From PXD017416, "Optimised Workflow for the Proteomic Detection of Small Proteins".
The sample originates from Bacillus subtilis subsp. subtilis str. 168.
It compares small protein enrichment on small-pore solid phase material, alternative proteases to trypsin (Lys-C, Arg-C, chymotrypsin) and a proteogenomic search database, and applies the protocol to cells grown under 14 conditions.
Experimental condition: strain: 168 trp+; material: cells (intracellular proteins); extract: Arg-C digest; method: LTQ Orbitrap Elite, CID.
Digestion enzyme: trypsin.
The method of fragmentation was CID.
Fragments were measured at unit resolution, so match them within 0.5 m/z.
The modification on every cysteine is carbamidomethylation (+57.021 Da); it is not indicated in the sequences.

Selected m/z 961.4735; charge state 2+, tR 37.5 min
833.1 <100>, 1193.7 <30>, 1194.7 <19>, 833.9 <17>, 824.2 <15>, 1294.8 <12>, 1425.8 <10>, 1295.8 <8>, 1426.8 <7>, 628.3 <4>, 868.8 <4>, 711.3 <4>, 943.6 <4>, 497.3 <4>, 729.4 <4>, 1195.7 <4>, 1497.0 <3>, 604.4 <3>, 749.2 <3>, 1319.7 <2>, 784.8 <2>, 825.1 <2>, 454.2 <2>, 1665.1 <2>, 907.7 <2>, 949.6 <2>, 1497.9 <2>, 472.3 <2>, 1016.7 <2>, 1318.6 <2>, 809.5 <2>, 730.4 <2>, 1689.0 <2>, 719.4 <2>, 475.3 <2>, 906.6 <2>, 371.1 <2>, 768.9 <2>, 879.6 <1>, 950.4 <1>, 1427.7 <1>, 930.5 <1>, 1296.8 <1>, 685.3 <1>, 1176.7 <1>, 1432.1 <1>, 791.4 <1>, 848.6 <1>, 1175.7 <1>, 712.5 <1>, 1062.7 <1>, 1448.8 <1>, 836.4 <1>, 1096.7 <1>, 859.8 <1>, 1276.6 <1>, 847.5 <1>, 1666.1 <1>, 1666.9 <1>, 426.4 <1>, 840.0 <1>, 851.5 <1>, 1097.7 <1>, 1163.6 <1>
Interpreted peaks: 604.4 y5 | 949.6 y8 +TED | 1193.7 y10 +PF | 1294.8 y11 +T | 1425.8 y12 +M | 1497.0 y13 +A | 749.2 y13²⁺ | 784.8 y14²⁺ +A | 1665.1 y15 +P | 833.1 y15²⁺ | 868.8 y16²⁺ +A | 497.3 b5 | 628.3 b6 +M | 729.4 b7 +T | 824.2 y15-H2O²⁺ | 711.3 b7-H2O | 712.5 b7-H2O isotope | 730.4 b7 isotope | 950.4 y8 isotope | 1194.7 y10 isotope | 1295.8 y11 isotope | 1426.8 y12 isotope | 1497.9 y13 isotope | 1666.1 y15 isotope
Candidate: WAPAAMTPFTEDEKISK, almost certain
Elemental formula: C87H132N20O27S
Calculated monoisotopic mass: 1920.9292 Da
Precursor mass error: +1.7 ppm
Matched intensity: 76%
Cleavages seen: 9 of 16
Source protein: Lactate utilization protein B (lutB, O07021)
Taxon: Bacillus subtilis
Neutral mass: 1920.932 Da
Order taken from the database: P8-F9, T10-D12, E13-K17